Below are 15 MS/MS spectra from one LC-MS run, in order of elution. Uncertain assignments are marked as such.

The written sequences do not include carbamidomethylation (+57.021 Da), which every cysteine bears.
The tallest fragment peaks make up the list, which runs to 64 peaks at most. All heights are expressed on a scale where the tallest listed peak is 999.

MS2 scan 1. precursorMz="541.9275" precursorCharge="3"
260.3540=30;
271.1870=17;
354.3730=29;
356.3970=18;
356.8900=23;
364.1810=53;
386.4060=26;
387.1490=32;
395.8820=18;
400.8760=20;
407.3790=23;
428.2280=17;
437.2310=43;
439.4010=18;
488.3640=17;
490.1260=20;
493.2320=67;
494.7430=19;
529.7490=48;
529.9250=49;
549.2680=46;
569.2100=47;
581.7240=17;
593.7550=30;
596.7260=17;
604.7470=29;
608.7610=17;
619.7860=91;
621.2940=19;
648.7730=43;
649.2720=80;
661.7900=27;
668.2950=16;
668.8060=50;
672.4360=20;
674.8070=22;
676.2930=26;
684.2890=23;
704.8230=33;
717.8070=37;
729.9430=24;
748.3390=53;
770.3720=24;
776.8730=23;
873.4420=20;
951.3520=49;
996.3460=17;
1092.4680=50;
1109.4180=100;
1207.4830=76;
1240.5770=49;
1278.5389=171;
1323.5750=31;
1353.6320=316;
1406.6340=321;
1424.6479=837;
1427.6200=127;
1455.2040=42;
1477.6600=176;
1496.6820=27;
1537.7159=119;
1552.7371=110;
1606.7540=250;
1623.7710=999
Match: no peptide assigned
Precursor neutral mass: 1622.761 Da

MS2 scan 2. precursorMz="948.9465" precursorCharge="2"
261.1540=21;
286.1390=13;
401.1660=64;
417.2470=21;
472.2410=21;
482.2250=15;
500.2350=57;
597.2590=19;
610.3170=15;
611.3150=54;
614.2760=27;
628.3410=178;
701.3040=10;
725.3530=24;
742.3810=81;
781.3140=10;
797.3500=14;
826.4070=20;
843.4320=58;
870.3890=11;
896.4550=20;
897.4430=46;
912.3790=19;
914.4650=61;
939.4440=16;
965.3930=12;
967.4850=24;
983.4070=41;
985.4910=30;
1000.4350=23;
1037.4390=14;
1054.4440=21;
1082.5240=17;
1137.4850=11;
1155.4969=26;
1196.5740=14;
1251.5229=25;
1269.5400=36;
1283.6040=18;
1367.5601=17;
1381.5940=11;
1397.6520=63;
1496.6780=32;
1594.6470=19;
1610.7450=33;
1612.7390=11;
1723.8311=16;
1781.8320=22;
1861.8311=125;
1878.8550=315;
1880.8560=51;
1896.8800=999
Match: DGLDVNSNN[Ammonia-loss]AATNPNGVNK
Conf.: 65%
Competing matches: DGLDVNSN[Ammonia-loss]NAATNPNGVNK - 10%
Too few site-determining ions to place the modification firmly.
Precursor neutral mass: 1895.878 Da
Marked peaks (first sequence): precursor at 1896.88; y6 at 628.34; y7 at 742.38; b4 at 401.17; y14 at 1397.65; y9 at 914.47; y8 at 843.43; b5 at 500.24; y6-NH3 at 611.32; y9-NH3 at 897.44; b10 at 983.41; b13 at 1269.54; y10 at 985.49; b6 at 614.28; b12 at 1155.50; b13-H2O at 1251.52; y7-NH3 at 725.35; y10-H2O at 967.49; y18 at 1781.83; a5 at 472.24; b11 at 1054.44; y2 at 261.15; y4 at 417.25; y9-H2O at 896.46; y8-NH3 at 826.41; b9 at 912.38; b6-NH3 at 597.26; y13 at 1283.60; y11 at 1082.52; b5-H2O at 482.23; b8-H2O at 797.35; y12 at 1196.57; b3 at 286.14; b10-H2O at 965.39; b12-H2O at 1137.49; b7 at 701.30

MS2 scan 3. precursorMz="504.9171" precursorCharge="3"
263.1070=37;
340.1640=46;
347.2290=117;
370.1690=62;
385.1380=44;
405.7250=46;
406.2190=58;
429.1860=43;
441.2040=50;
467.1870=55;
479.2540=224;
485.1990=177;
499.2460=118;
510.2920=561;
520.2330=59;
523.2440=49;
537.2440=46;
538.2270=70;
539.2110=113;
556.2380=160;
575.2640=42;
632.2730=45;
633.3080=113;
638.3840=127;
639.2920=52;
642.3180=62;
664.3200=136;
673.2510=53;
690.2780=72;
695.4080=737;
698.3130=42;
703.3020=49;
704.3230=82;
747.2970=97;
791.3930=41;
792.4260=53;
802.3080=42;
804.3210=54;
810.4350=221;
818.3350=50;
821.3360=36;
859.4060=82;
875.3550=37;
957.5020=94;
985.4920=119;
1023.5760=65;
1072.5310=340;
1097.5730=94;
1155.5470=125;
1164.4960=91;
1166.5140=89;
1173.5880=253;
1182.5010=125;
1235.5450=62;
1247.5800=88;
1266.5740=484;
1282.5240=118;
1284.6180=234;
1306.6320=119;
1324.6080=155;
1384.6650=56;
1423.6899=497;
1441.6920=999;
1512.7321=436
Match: AGT[Dehydrated]QTDFDGKYSIK
Conf.: 60%
Competing matches: AGTQT[Dehydrated]DFDGKYSIK - 20%
Too few site-determining ions to place the modification firmly.
Protein match: SusC-like TonB-dependent receptor (Fjoh_0403, A5FMY7); Precursor neutral mass: 1511.729 Da
Marked peaks (first sequence): y13 at 1441.69; y6 at 695.41; y4 at 510.29; y13-H2O at 1423.69; precursor at 1512.73; y9 at 1072.53; y10 at 1173.59; y11-NH3 at 1284.62; y8++ at 479.25; y7 at 810.44; b6 at 556.24; y5 at 638.38; y10-H2O at 1155.55; precursor-NH3+++ at 499.25; y3 at 347.23; b6-NH3 at 539.21; y8 at 957.50; b11 at 1166.51; b6-H2O at 538.23; b12-H2O at 1235.55; y11-H2O++ at 642.32; internal GT[Dehydrated]QT at 370.17; y12 at 1384.67; y7-H2O at 792.43; b5 at 441.20; b8 at 818.34; b7 at 703.30; b4 at 340.16; y7++ at 405.73; b9 at 875.36

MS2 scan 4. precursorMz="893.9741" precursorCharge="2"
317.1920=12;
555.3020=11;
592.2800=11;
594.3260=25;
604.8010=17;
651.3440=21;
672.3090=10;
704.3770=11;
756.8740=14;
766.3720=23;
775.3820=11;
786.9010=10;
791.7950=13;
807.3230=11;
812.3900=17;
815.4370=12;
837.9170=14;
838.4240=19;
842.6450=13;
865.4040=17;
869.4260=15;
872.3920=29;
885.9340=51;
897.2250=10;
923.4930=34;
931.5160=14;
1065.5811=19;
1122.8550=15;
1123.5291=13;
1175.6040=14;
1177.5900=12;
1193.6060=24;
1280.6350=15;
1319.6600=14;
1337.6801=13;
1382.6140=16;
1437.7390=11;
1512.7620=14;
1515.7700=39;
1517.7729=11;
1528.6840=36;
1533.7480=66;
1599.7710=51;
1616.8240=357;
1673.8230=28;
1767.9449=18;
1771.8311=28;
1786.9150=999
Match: no reliable match
Precursor neutral mass: 1785.934 Da

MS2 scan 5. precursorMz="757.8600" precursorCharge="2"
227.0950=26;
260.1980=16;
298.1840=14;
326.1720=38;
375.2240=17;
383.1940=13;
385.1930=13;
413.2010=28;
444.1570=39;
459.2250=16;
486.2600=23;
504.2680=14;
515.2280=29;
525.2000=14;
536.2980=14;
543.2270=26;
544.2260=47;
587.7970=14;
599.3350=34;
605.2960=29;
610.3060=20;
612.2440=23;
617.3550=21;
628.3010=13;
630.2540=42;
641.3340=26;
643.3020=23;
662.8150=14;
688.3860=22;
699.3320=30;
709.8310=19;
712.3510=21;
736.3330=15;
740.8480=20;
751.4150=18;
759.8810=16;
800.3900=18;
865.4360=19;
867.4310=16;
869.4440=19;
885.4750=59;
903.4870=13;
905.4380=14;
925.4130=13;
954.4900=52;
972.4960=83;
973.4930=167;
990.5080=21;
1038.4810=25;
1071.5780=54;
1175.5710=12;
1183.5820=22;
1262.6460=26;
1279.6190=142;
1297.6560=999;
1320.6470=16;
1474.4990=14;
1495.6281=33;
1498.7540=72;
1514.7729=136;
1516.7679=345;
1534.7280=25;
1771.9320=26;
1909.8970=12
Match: GCPEVSS[Dehydrated]QALEDLK
Conf.: 80%
Competing matches: GCPEVS[Dehydrated]SQALEDLK - 10%
Too few site-determining ions to place the modification firmly.
Protein match: Thrombospondin type 3 repeat-containing protein (SAMN05444388_109118, A0A1M5S404); Precursor neutral mass: 1513.705 Da
Marked peaks (first sequence): y12 at 1297.66; y9 at 972.50; y8 at 885.48; y10 at 1071.58; y9-H2O at 954.49; b6 at 630.25; b4 at 444.16; internal PEV at 326.17; y5-H2O at 599.34; a5 at 515.23; b5 at 543.23; y4-H2O at 486.26; b6-H2O at 612.24; y11-NH3 at 1183.58; y6 at 688.39; y5 at 617.36; y3 at 375.22; y2 at 260.20; y4 at 504.27; y10++ at 536.30

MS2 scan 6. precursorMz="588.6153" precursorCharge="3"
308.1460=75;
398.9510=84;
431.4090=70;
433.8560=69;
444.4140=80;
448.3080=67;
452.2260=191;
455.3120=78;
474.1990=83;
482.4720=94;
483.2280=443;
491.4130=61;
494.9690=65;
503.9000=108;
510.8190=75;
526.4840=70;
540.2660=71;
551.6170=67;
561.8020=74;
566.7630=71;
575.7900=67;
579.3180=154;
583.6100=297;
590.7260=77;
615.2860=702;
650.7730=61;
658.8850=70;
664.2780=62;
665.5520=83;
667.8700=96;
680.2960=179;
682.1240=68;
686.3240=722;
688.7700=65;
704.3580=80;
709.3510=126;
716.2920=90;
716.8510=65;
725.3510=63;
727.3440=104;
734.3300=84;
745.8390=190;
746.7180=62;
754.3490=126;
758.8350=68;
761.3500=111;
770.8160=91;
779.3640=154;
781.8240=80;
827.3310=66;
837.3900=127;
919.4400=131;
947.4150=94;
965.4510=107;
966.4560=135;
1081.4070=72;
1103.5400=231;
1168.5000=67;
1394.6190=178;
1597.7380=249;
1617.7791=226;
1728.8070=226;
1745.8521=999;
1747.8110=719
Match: QKIGEQAWIAYYNR with an aluminium ion in place of three protons (+23.958 Da) (unlocalised)
Conf.: 90%
Protein match: Starch-binding associating with outer membrane (SAMN05444388_103394, A0A1M5LA70); Precursor neutral mass: 1762.824 Da
Marked peaks: y5 at 686.32; y4 at 615.29; b8++ at 483.23; y13-H2O at 1617.78; y3 at 452.23; y12-NH3++ at 745.84; y11 at 1394.62; b7 at 779.36; y12++ at 754.35; b7-H2O at 761.35; b8 at 965.45; b8-H2O at 947.42; y4++ at 308.15; b10-NH3++ at 566.76

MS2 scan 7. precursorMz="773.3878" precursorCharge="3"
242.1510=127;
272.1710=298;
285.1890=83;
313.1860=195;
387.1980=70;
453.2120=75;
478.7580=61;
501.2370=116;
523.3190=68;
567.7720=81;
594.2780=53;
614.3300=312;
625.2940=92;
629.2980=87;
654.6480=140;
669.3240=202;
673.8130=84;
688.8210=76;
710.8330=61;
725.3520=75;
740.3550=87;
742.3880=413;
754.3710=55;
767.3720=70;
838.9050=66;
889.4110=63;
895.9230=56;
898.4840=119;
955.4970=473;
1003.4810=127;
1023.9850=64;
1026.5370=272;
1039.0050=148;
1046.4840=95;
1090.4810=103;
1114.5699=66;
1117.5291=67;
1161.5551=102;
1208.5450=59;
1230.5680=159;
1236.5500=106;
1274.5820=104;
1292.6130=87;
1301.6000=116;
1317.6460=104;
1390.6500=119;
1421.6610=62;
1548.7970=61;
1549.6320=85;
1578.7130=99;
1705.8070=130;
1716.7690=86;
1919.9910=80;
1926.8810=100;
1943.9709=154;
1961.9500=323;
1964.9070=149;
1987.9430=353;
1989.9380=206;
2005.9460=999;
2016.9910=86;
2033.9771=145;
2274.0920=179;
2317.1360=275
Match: none found
Precursor neutral mass: 2317.142 Da

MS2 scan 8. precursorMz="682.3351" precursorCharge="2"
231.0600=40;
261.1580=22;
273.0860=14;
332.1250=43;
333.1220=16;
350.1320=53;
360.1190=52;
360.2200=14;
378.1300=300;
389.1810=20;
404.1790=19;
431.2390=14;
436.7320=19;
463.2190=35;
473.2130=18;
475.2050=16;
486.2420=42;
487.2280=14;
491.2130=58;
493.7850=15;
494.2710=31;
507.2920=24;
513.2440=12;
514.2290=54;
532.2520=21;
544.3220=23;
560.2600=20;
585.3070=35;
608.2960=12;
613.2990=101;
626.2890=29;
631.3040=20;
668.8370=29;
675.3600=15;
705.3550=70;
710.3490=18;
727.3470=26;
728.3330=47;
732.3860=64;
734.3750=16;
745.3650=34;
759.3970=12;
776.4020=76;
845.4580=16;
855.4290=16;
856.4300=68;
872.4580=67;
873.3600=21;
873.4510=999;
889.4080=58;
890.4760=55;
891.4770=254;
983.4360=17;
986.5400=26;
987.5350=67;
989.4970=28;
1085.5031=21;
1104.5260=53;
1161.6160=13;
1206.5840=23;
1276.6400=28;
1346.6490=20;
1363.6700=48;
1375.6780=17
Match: DDFLPAN[Ammonia-loss]TFVNK
Conf.: 75%
Precursor neutral mass: 1362.656 Da
Marked peaks: y8 at 873.45; b3 at 378.13; internal PAN[Ammonia-loss]TFV at 613.30; y7 at 776.40; y6 at 705.36; y8-NH3 at 856.43; b4 at 491.21; internal PAN[Ammonia-loss]TF at 514.23; a3 at 350.13; b3-H2O at 360.12; b2 at 231.06; a4 at 463.22; y9 at 986.54; y4 at 507.29; y2 at 261.16; b10-H2O at 1085.50; y8-H2O at 855.43; y3 at 360.22

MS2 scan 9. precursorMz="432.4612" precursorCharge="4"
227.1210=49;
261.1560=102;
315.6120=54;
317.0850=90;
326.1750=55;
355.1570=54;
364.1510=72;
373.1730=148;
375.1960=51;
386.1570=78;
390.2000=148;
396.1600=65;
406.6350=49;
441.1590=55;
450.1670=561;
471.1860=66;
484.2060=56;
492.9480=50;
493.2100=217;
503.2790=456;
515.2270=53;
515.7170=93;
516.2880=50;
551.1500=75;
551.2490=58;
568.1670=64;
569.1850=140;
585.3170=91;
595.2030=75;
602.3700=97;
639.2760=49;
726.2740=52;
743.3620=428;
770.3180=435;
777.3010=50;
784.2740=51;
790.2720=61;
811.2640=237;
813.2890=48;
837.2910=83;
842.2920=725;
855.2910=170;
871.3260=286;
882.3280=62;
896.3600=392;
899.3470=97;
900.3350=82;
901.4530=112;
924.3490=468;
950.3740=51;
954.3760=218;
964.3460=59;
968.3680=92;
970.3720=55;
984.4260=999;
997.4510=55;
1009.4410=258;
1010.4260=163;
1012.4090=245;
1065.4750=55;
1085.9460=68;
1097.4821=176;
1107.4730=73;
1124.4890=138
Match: ANFTGTPDGLIVIENK plus a potassium ion in place of a proton (+37.956 Da), site not determined
Conf.: 40%
Precursor neutral mass: 1725.816 Da
Marked peaks: b8 at 842.29; y4 at 503.28; b10 at 1012.41; y3-NH3 at 373.17; y3 at 390.20; y2 at 261.16; b9 at 899.35; y5-NH3 at 585.32; b11-H2O at 1107.47

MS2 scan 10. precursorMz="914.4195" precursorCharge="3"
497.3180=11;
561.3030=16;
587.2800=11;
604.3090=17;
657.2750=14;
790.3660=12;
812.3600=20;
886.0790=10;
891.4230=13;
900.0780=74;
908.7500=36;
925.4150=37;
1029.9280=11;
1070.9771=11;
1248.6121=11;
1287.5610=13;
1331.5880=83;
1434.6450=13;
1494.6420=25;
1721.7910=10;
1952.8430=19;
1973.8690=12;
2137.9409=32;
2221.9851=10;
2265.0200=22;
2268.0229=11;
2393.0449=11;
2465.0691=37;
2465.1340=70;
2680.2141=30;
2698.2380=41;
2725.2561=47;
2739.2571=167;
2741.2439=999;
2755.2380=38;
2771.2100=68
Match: LYAQQWTEVQYPQETQYDLTGR + an aluminium ion in place of three protons (+23.958 Da) (site open)
Conf.: 40%
Precursor neutral mass: 2740.237 Da
Marked peaks: precursor at 2741.24; y11 at 1331.59; y20 at 2465.07; precursor-NH3+++ at 908.75; y17 at 2137.94; y12 at 1494.64; b5 at 604.31; y5 at 561.30; b7 at 891.42; b5-NH3 at 587.28; y14 at 1721.79

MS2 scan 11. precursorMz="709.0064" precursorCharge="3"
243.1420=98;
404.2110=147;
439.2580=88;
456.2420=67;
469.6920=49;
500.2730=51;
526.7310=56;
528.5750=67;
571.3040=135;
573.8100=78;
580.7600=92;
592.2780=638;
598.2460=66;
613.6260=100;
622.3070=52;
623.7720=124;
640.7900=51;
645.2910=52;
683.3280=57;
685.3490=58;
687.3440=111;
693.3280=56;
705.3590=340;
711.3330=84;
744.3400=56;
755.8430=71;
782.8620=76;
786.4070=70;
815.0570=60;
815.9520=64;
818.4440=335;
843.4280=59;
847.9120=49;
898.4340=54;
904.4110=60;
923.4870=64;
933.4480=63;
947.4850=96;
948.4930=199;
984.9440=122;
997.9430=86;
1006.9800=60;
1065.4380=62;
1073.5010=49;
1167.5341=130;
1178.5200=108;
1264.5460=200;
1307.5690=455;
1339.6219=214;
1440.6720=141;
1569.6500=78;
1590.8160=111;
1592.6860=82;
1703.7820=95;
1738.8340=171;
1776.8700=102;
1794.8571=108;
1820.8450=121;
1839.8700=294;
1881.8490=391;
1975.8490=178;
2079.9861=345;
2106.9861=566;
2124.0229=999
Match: IETGVANTGDPVEIIGMGAEK and an aluminium ion in place of three protons (+23.958 Da), position not fixed by the fragments
Conf.: 90%
Protein match: Elongation factor Tu (tuf, A5FIJ9); Precursor neutral mass: 2123.997 Da
Marked peaks: y6 at 592.28; b13 at 1307.57; y7 at 705.36; y8 at 818.44; y13 at 1339.62; y4 at 404.21; y14 at 1440.67; b6 at 571.30; y7-H2O at 687.34; b12 at 1178.52; y9 at 947.49; b17-H2O at 1703.78; internal PVEI at 439.26; y20-NH3++ at 997.94; b8 at 786.41; y19-NH3++ at 933.45; b9 at 843.43; b7 at 685.35; b5 at 500.27

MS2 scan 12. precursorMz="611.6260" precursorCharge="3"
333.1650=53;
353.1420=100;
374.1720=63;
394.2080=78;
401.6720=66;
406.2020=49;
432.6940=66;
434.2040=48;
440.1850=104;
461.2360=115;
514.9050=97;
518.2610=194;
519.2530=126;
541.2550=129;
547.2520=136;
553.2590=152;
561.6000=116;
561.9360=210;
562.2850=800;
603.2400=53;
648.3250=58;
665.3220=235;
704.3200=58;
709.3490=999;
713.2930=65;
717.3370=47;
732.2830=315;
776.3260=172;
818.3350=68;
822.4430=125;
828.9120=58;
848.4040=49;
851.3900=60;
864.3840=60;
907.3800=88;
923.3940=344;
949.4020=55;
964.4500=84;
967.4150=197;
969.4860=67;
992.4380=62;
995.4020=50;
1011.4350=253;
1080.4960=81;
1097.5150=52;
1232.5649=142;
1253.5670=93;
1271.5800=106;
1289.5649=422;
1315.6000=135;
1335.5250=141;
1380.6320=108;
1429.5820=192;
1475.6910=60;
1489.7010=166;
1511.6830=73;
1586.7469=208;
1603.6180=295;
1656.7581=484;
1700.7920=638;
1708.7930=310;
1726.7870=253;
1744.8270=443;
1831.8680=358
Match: NPTVTTPEFLFTNAEK with an aluminium ion in place of three protons (+23.958 Da); the site is not settled
Conf.: 40%
Precursor neutral mass: 1831.856 Da
Marked peaks: y6 at 709.35; y5 at 562.29; y15-H2O at 1700.79; b9 at 1011.44; y7 at 822.44; y4 at 461.24; b11 at 1271.58; b11-H2O at 1253.57; b4-H2O at 394.21; y8 at 969.49; b8 at 864.38; y15-NH3++ at 851.39; internal FTNA at 434.20

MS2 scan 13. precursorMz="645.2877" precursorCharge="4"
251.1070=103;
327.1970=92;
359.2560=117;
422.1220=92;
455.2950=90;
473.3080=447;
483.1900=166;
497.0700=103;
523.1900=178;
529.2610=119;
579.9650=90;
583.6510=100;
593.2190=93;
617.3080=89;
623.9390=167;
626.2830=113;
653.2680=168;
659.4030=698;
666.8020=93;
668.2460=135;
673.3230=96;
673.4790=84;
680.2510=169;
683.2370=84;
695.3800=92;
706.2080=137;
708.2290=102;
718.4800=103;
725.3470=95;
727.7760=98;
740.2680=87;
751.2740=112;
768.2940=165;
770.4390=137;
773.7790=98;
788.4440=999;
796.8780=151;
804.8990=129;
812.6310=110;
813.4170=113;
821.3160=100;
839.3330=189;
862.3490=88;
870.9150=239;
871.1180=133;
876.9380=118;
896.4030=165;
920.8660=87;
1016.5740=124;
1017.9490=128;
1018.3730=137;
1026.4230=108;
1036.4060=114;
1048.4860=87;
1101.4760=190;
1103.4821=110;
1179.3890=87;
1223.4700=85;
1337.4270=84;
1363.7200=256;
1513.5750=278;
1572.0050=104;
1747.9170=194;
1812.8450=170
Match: GFDYGNNAMDINPEDIESVNVLK + an aluminium ion in place of three protons (+23.958 Da) (site open)
Conf.: 40%
Precursor neutral mass: 2577.122 Da
Marked peaks: y7 at 788.44; y6 at 659.40; y4 at 473.31; b8 at 839.33; b4 at 483.19; b7 at 768.29; y7-H2O at 770.44; y14++ at 804.90; y9 at 1016.57; b7-NH3 at 751.27; b8-H2O at 821.32; y4-H2O at 455.30; y19++ at 1048.49

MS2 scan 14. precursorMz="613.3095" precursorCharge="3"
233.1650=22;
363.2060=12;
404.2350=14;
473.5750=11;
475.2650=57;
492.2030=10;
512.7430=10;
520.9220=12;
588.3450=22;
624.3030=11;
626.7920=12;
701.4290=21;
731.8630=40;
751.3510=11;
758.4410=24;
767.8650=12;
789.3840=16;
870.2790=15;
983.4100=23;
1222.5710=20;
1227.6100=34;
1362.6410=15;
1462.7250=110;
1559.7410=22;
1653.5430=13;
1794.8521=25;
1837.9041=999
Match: FLDPTEEIPGLIAAGTR + a potassium ion in place of a proton (+37.956 Da) (site open)
Conf.: 40%
Precursor neutral mass: 1836.907 Da
Marked peaks: precursor at 1837.90; y14 at 1462.73; y5 at 475.27; y14++ at 731.86; y8 at 758.44; b8 at 983.41; y15-H2O at 1559.74; y6 at 588.35; a2 at 233.17; y7 at 701.43; y15++ at 789.38; y12-NH3++ at 624.30

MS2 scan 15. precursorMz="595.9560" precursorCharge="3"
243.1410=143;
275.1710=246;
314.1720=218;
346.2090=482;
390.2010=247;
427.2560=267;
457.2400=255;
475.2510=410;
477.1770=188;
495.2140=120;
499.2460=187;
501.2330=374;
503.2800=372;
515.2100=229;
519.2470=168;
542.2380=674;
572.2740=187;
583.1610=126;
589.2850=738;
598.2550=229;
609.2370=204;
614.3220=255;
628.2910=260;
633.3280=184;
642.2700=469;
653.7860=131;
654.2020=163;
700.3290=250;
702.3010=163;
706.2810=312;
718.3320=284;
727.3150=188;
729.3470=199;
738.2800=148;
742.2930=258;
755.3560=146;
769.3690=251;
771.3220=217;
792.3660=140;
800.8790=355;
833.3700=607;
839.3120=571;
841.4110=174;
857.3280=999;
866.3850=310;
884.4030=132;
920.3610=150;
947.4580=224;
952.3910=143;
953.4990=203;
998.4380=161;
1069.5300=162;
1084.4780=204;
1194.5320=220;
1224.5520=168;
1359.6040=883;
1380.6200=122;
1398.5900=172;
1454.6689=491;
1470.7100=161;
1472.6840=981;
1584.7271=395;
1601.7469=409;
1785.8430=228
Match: none found
Precursor neutral mass: 1784.846 Da

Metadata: Species: Flavobacterium johnsoniae. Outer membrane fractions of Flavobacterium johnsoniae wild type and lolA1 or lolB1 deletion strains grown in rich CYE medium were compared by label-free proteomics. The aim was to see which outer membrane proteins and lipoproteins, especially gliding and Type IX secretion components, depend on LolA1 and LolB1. Cleavage enzyme: trypsin. The mass spectrometer used for acquisition was timsTOF Pro.